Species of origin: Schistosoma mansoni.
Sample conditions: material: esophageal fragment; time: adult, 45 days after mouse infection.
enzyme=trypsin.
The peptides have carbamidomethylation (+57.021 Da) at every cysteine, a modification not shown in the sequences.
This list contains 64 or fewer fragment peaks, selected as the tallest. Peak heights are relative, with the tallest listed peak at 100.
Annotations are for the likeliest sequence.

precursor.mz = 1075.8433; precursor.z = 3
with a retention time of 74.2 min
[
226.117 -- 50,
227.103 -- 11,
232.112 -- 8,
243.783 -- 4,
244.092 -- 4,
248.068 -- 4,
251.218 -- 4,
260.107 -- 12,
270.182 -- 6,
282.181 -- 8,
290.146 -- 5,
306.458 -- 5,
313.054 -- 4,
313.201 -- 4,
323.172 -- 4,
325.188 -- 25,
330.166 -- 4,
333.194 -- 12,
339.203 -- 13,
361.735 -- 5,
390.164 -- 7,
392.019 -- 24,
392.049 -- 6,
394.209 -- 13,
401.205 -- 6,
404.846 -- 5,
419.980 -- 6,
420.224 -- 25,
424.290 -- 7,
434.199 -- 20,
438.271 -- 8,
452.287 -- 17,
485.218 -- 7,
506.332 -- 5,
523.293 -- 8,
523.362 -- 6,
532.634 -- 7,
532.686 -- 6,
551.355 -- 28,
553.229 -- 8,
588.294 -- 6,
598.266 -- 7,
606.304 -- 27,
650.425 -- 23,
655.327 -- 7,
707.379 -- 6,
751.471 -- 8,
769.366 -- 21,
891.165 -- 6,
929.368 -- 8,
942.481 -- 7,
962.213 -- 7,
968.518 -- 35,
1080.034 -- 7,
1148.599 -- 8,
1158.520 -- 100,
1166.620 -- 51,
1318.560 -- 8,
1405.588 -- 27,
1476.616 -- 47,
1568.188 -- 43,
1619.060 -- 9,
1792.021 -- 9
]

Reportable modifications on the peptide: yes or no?
The answer is no.

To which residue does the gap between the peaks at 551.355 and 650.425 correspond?
Here the gap is 99.070, a match for valine (V) with its residue mass of 99.068.

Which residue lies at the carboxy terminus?
The residue is lysine (K).

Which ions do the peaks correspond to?
333.194 (y2 +WK) | 420.224 (y3 +S) | 606.304 (y4 +W) | 769.366 (y5 +Y) | 1158.520 (y8 +PEY) | 1318.560 (y9 +C) | 1405.588 (y10 +S) | 1476.616 (y11 +A) | 339.203 (b4) | 452.287 (b5 +L) | 551.355 (b6 +V) | 650.425 (b7 +V) | 751.471 (b8 +T) | 968.518 (b10 +GC) | 1166.620 (b12 +PT) | 588.294 (y4-18) | 424.290 (a5) | 523.362 (a6) | 226.117 (PQ internal) | 227.103 (PE internal) | 232.112 (VC-28 internal) | 248.068 (SC internal) | 260.107 (VC internal) | 282.181 (PAL internal) | 325.188 (PQV internal) | 390.164 (PEY internal) | 485.218 (PQVC internal) | 553.229 (PEYY internal) | 655.327 (PQVCVA internal)

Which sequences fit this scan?
LGPALVVTGCPTPQVCVASCPEYYWSWK
How sure: 0.99